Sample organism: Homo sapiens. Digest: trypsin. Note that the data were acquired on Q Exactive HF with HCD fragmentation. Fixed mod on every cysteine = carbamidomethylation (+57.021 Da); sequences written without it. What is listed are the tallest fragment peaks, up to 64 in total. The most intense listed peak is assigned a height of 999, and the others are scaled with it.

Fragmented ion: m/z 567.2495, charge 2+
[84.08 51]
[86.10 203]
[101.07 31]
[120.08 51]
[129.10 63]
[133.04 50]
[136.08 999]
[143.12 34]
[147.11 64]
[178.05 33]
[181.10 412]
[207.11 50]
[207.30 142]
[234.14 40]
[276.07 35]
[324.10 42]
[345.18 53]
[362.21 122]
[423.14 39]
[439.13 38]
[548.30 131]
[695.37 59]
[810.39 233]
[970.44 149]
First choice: YCDFSVQSK
ID confidence: high
Also possible: nothing close
Modified residues: only the fixed ones | Elemental formula: C49H72N12O17S | Error: -1.3 ppm | Bonds covered: 7 of 8 | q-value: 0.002 | From protein: Gamma-butyrobetaine dioxygenase (BBOX1, O75936) | Residues: 266-274 | Organism: Homo sapiens | Observed mass: 1132.484 Da | Order taken from the database: S5-V6
Fragment assignments:
- imm K-NH3, 84.08
- imm Q, 101.07
- imm F, 120.08
- y1-H2O, 129.10
- imm C(cam), 133.04
- imm Y, 136.08
- y1, 147.11
- y2, 234.14
- int. CD, 276.07
- b2, 324.10
- y3-NH3, 345.18
- y3, 362.21
- int. CDF, 423.14
- b3, 439.13
- y5, 548.30
- y6, 695.37
- y7, 810.39
- y8, 970.44